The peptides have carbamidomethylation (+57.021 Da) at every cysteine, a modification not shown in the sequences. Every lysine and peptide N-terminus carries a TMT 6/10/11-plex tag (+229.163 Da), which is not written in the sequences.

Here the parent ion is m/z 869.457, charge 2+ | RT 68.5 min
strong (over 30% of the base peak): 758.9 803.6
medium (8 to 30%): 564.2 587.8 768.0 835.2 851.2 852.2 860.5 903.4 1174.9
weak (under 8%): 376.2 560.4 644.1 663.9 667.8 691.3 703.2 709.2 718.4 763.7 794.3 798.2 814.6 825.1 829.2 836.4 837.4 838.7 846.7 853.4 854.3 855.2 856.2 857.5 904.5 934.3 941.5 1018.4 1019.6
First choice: VSQFLVDGVCTVAN (probable)
Explained intensity: 21%
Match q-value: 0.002
Protein match: Spartin (SPART, Q8N0X7)
Location: 490-503
Cleavage: one end was not made by the enzyme
Residues the ladder does not order: V1-F4, G8-V9, C10-N14
Ions assigned:
564.2	y5
691.3	b4
703.2	y7-NH3
835.2	y8
836.4	y8 iso1
860.5	parent-H2O++
903.4	b6
904.5	b6 iso1
934.3	y9
1018.4	b7

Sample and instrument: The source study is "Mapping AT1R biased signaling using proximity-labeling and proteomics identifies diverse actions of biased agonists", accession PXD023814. The sample originates from Homo sapiens. Sample details: material: cells (streptavidin-enriched proximity-labeled proteins); genotype: doxycycline-inducible AT1R-APEX overexpression; extract: biotin-streptavidin enrichment; method: TMT multiplexed labeling, Orbitrap. For digestion, trypsin was used. Precursor fragmentation: CID. Fragment tolerance: 0.5 m/z.